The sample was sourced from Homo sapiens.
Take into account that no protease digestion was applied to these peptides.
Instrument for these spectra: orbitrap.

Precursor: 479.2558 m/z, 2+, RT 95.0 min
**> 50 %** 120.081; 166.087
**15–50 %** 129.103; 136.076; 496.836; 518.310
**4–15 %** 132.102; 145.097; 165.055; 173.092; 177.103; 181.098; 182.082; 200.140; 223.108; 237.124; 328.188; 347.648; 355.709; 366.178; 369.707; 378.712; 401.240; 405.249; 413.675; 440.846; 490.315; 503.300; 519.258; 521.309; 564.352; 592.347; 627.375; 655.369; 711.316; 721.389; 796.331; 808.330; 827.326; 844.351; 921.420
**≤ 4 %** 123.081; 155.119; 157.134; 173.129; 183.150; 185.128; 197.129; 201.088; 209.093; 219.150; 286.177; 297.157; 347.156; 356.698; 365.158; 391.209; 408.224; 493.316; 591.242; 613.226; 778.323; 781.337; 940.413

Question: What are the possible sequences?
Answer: {"[Gln->pyro-Glu]-QPAKLAEAF": 0.99}

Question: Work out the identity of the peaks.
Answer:
imm(F) 120.081
y1 166.087
a2 181.098
b2 209.093
y2 237.124
b4 408.224
a5 493.316
b5-H2O 503.300
b5 521.309
a6 564.352
b6 592.347
b7 721.389

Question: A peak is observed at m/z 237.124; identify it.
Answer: That's y2 at m/z 237.124, in other words the last 2 residues (AF), charge 1+.

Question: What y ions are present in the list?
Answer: y1 and y2.

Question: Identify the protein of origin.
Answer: Protein NDRG1 (NDRG1, Q92597), residues 297 to 305.

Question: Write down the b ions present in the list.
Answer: b2, b4, b5, b6 and b7.